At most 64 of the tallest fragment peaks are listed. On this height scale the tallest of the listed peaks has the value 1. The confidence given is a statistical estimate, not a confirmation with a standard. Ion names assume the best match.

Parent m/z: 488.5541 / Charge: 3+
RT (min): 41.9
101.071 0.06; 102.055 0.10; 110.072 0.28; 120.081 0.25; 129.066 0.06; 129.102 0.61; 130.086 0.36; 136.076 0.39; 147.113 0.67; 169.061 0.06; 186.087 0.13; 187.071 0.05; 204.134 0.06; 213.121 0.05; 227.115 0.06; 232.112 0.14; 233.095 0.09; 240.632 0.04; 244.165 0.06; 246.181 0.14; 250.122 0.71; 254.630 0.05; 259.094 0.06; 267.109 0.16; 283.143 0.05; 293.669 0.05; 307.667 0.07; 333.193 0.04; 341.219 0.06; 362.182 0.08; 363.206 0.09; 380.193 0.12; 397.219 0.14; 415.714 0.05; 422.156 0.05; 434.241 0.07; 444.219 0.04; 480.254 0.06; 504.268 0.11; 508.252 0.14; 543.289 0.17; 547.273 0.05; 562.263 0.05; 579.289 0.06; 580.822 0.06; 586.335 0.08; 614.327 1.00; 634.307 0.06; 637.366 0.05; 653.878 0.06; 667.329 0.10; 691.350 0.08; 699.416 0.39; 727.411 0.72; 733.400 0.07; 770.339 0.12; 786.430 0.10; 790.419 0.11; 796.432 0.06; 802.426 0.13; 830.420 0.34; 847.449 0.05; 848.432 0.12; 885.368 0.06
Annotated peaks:
y1: 147.113
y1-H2O: 129.102
immonium Y: 136.076
y1-NH3: 130.086
immonium H: 110.072
b2: 267.109
b4: 508.252
y2: 246.181
b3: 380.193
y6: 770.339
y4: 504.268
immonium E: 102.055
y5: 667.329
b3-H2O: 362.182
immonium Q: 101.071
a4: 480.254
b5: 579.289
y7: 885.368
int(YEE): 422.156
b4 2+: 254.630
b5-NH3: 562.263
Possible sequences:
1. HELQAN(+0.98)CYEEVK	0.99
Modifications: deamidation on N6 | Molecular formula: C62H94N16O23S | Calculated monoisotopic mass: 1462.6398 Da | Mass error: +0.4 ppm | Explained intensity: 38% | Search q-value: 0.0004 | Protein: Cofilin-1 (Cfl1, P18760) | Position in protein: 133-144 | Protein's organism: Mus musculus | Measured neutral mass: 1462.640 Da

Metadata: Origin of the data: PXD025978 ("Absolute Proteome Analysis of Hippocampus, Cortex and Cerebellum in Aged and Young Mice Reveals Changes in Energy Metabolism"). Origin (species): Mus musculus. Experimental condition: strain: C57BL/10J; extract: SDS lysate, MED FASP LysC and trypsin digest. Proteolysis was carried out with trypsin. Note that the data were acquired on Q Exactive HF with HCD fragmentation.